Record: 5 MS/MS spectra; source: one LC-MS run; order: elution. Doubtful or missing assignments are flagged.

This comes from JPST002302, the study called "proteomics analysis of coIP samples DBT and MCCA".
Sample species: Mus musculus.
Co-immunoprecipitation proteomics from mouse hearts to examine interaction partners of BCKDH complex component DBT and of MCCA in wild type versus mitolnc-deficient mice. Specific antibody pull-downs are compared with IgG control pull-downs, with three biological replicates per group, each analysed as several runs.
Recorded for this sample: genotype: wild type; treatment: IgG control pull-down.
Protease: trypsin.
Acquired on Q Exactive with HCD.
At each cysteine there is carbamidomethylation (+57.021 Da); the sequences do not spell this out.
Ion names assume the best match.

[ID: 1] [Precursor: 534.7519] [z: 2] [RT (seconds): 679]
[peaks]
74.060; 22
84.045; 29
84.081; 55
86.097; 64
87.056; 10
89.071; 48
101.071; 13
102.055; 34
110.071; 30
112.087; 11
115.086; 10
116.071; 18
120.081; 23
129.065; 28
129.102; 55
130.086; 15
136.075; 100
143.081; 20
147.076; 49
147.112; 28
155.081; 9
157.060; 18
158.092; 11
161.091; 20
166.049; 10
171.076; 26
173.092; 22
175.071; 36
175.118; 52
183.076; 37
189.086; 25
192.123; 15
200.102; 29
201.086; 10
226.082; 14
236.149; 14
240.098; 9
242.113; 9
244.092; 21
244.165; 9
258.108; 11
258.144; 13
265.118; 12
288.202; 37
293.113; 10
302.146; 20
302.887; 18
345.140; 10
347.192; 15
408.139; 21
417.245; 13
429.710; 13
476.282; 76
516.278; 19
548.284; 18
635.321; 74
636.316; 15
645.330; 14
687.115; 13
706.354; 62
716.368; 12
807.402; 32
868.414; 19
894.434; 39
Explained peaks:
- y(5), 635.32
- imm L/I, 86.10
- y(6), 706.35
- y(1), 175.12
- a(2), 147.08
- y(8), 894.43
- y(2), 288.20
- b(2), 175.07
- imm E, 102.06
- y(7), 807.40
- imm E-H2O, 84.05
- imm T, 74.06
- b(3)-H2O, 244.09
- y(4), 548.28
- b(2)-H2O, 157.06
- y(3), 417.25
- y(1)-NH3, 158.09
- imm R-NH3, 112.09
- b(4)-H2O, 345.14
Call: SSSTASMELR
Match probability: 75%
Other possibilities: none

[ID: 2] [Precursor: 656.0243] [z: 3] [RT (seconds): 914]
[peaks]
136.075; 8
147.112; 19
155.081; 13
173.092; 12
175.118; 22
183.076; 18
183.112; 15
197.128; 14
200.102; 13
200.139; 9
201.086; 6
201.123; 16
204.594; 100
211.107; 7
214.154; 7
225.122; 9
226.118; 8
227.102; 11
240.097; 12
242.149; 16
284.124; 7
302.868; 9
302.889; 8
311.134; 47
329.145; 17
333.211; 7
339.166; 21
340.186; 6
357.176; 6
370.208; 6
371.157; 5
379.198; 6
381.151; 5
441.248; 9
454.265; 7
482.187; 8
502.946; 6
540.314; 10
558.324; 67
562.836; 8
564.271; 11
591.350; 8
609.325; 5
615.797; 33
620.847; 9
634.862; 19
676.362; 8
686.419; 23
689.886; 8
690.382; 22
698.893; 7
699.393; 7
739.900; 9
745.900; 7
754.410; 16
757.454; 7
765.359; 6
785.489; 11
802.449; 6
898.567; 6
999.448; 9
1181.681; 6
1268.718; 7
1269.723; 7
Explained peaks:
- y(6), 558.32
- y(7), 686.42
- y(1), 147.11
- b(2), 197.13
- y(8), 785.49
- y(6)-H2O, 540.31
- y(3), 333.21
- y(9), 898.57
Call: PVQMQQPGAELVKPGASVK picked at isotope +2
Match probability: 60%
Other possibilities: PVQMQ[Deamidated]QPGAELVKPGASVK picked at isotope +1 - 10%; PVQMQQ[Deamidated]PGAELVKPGASVK picked at isotope +1 - 10%; PVQ[Deamidated]MQQPGAELVKPGASVK picked at isotope +1 - 10%

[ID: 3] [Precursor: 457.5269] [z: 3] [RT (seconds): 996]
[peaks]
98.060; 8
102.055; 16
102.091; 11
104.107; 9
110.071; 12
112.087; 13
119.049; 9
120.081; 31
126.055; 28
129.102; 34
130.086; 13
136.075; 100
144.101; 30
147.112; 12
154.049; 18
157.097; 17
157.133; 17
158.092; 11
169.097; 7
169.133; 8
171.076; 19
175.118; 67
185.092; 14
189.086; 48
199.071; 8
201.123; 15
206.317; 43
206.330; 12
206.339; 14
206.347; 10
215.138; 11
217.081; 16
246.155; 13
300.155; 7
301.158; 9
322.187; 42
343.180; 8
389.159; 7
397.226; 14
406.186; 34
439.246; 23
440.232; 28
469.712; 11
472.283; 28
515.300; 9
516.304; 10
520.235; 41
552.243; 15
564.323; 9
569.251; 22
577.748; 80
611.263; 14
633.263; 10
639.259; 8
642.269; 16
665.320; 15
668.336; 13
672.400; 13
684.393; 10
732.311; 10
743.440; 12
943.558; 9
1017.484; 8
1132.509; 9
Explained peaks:
- imm Y, 136.08
- y(9)^2, 577.75
- y(1), 175.12
- a(2), 189.09
- y(3), 406.19
- y(4), 569.25
- imm E, 102.06
- y(10)^2, 642.27
- b(2), 217.08
- a(6), 611.26
- y(2), 246.16
- imm R-NH3, 112.09
- y(1)-NH3, 158.09
- y(10)-H2O^2, 633.26
- y(5), 732.31
- b(6), 639.26
- y(8), 1017.48
- b(2)-H2O, 199.07
- y(3)-NH3, 389.16
Call: SEDTALYYCAR and a sodium ion in place of a proton (+21.982 Da), position not fixed by the fragments
Match probability: 45%
Other possibilities: SEDTAIYYCAR plus a sodium ion in place of a proton (+21.982 Da), site not determined - 45%

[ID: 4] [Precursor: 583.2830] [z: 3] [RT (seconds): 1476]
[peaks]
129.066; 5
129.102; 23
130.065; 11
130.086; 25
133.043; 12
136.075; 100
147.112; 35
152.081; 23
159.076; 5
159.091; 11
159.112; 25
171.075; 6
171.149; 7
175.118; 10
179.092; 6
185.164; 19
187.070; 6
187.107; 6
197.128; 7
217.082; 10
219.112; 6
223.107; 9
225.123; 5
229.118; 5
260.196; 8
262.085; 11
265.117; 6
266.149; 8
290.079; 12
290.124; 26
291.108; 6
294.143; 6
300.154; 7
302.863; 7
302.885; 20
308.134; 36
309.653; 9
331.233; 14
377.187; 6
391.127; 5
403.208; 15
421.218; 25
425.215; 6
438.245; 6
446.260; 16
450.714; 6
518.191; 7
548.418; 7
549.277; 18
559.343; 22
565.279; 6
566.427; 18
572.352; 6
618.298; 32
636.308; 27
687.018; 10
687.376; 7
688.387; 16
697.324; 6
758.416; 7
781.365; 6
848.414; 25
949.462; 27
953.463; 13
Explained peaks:
- imm Y, 136.08
- b(2), 308.13
- y(1), 147.11
- b(5)-H2O, 618.30
- b(5), 636.31
- y(8), 949.46
- b(2)-H2O, 290.12
- y(1)-NH3, 130.09
- b(3), 421.22
- y(7), 848.41
- a(1), 152.08
- y(1)-H2O, 129.10
- y(5), 559.34
- b(4), 549.28
- y(4), 446.26
- y(6), 688.39
- b(3)-H2O, 403.21
- y(3), 331.23
- imm C(cam), 133.04
- CE internal, 290.08
- TC internal, 262.09
- b(5)-H2O^2, 309.65
- y(2), 260.20
- IDA internal, 300.15
- CEID internal, 518.19
- b(7)^2, 450.71
- YT internal, 265.12
- DA internal, 187.07
- b(2)-NH3, 291.11
- b(6)-H2O, 781.37
- TCE internal, 391.13
- ID internal, 229.12
- DA-CO internal, 159.08
Call: [Acetyl]-HQIQSYTCEIDALK
Match probability: 85%
Other possibilities: none
Theoretical neutral mass: 1746.8247 Da | Matched intensity: 69% | Order taken from the database: H1-Q2

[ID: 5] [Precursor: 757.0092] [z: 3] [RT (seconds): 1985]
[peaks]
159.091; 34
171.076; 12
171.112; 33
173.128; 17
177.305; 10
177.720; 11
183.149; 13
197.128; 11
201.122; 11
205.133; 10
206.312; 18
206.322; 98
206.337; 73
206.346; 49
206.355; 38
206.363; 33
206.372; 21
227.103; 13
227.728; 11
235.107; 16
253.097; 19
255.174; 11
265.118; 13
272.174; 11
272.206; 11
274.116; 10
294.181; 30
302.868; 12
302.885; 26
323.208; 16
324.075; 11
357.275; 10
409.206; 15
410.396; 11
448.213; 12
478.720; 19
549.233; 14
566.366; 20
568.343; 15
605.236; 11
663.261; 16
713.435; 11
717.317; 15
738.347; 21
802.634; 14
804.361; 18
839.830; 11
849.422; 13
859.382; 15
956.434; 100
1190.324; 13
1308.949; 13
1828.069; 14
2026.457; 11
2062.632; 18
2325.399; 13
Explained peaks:
- y(8), 956.43
- imm W, 159.09
- y(2), 294.18
- y(8)^2, 478.72
- PTYADD internal, 663.26
- y(3), 409.21
- y(7), 859.38
Call: WM[Oxidation]GWINTYSGVPTYADDFK picked at isotope +2
Match probability: 70%
Other possibilities: W[Oxidation]MGWINTYSGVPTYADDFK picked at isotope +2 - 5%; WMGW[Oxidation]INTYSGVPTYADDFK picked at isotope +2 - 5%